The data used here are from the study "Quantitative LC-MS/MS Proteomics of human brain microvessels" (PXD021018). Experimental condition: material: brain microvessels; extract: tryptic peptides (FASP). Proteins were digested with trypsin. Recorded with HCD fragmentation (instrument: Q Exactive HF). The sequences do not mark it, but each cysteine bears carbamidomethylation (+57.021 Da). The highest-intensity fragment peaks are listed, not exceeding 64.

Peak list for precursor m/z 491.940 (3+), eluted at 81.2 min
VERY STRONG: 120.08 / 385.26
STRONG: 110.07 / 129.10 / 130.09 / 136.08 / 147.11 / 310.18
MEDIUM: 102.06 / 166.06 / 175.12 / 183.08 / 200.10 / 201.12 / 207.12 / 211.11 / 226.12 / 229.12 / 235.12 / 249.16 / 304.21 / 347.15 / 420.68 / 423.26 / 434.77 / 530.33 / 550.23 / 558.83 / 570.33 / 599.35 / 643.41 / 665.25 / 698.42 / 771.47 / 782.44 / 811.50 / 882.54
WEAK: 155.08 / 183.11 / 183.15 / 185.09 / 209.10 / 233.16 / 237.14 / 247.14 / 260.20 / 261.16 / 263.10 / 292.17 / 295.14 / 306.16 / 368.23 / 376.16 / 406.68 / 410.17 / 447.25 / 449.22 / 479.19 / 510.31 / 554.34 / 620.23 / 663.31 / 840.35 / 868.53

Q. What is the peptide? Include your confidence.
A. IDEPHAIVVDPLR (high)

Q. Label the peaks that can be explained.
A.
| m/z | ion |
|---|---|
| 385.26 | y3 |
| 110.07 | immonium H |
| 882.54 | y8 |
| 175.12 | y1 |
| 698.42 | y6 |
| 811.50 | y7 |
| 102.06 | immonium E |
| 201.12 | a2 |
| 229.12 | b2 |
| 558.83 | y10²⁺ |
| 599.35 | y5 |
| 663.31 | b6 |
| 306.16 | internal PHA |
| 479.19 | internal DEPH |
| 510.31 | y9²⁺ |
| 368.23 | y3-NH3 |

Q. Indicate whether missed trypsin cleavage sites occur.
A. Zero missed sites.

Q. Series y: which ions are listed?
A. y1, y3, y5, y6, y7, y8, y9 and y10.